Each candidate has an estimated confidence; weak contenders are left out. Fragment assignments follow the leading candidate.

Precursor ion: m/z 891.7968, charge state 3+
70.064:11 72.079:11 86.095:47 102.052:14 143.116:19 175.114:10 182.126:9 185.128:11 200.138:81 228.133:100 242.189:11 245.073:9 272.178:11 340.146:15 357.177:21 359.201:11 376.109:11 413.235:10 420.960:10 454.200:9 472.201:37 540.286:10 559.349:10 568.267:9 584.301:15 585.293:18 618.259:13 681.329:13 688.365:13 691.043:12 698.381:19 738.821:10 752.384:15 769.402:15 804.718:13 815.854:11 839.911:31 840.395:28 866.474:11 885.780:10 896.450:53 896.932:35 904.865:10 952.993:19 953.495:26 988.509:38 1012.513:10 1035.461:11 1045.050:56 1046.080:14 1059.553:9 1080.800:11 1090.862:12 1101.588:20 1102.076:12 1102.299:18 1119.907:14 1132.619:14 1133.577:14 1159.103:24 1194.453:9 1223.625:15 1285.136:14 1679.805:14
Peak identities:
* 559.35 = y5
* 1133.58 = y10
* 688.37 = y12²⁺
* 839.91 = y15²⁺
* 896.45 = y16²⁺
* 952.99 = y17²⁺
* 988.51 = y18²⁺
* 1045.05 = y19²⁺
* 1101.59 = y20²⁺
* 1159.10 = y21²⁺
* 1223.63 = y22²⁺
* 228.13 = b2
* 357.18 = b3
* 472.20 = b4
* 585.29 = b5
* 698.38 = b6
* 769.40 = b7
* 340.15 = b3-NH3
* 454.20 = b4-H2O
* 568.27 = b5-NH3
* 752.38 = b7-NH3
* 200.14 = a2
* 885.78 = prec-H2O³⁺
* 185.13 = IA internal
* 242.19 = KL internal
* 72.08 = immonium V
* 86.10 = immonium L/I
* 953.50 = y17²⁺ isotope
Peptide call: NLQ[+0.9840]DIIAILGMDELSEDDKLTVAR (confidence 0.90)
Intensity explained: 61%
Backbone bonds with an ion: 11 of 23
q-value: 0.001

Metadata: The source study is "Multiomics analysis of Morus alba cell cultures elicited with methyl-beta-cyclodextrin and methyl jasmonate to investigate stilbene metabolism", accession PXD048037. The specimen is from Morus alba. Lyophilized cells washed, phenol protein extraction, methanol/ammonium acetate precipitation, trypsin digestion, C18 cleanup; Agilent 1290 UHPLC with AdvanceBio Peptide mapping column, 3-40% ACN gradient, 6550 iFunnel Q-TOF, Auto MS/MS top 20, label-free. The sample: material: suspension culture cells; extract: total protein, phenol extraction, tryptic digest; time: 72 h. Proteins were proteolysed with trypsin. Recorded with CID fragmentation (instrument: 6550 iFunnel Q-TOF LC/MS).